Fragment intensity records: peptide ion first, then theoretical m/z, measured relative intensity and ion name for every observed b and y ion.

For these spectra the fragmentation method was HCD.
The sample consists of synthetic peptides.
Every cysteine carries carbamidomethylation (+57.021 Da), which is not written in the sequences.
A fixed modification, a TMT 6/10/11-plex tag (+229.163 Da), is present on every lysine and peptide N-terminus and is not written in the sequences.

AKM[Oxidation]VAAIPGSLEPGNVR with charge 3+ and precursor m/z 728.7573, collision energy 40
175.119 : 278 "y1"
271.656 : 21 "y5++"
274.187 : 62 "y2"
301.207 : 72 "b1"
329.736 : 93 "b2++"
388.230 : 41 "y3"
403.254 : 93 "b3++"
445.252 : 31 "y4"
452.788 : 155 "b4++"
488.307 : 391 "b5++"
513.272 : 31 "y10++"
523.825 : 350 "b6++"
542.305 : 999 "y5"
580.367 : 72 "b7++"
658.465 : 72 "b2"
671.347 : 82 "y6"
784.431 : 51 "y7"
871.463 : 51 "y8"
928.485 : 144 "y9"
975.606 : 21 "b5"
1025.537 : 494 "y10"
1046.643 : 31 "b6"
1138.621 : 21 "y11"
1209.659 : 31 "y12"
1280.696 : 21 "y13"
1379.764 : 10 "y14"

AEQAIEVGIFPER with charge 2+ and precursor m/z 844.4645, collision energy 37
175.119 : 919 "y1"
301.207 : 649 "b1"
304.162 : 20 "y2"
401.214 : 490 "y3"
430.250 : 729 "b2"
548.283 : 260 "y4"
558.308 : 689 "b3"
629.346 : 959 "b4"
661.367 : 70 "y5"
718.388 : 320 "y6"
742.430 : 629 "b5"
817.457 : 639 "y7"
871.472 : 999 "b6"
946.499 : 330 "y8"
970.541 : 380 "b7"
1027.562 : 919 "b8"
1059.583 : 300 "y9"
1130.620 : 410 "y10"
1140.646 : 340 "b9"
1258.679 : 340 "y11"
1287.715 : 160 "b10"
1387.722 : 320 "y12"

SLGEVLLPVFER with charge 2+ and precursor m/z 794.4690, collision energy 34
175.119 : 799 "y1"
304.162 : 60 "y2"
317.202 : 609 "b1"
430.286 : 420 "b2"
451.230 : 70 "y3"
487.308 : 160 "b3"
616.350 : 529 "b4"
647.351 : 500 "y5"
715.419 : 629 "b5"
760.435 : 220 "y6"
828.503 : 879 "b6"
873.519 : 280 "y7"
941.587 : 999 "b7"
972.588 : 260 "y8"
1101.630 : 110 "y9"
1137.708 : 110 "b9"
1158.652 : 450 "y10"
1271.736 : 260 "y11"
1284.776 : 20 "b10"
1413.819 : 90 "b11"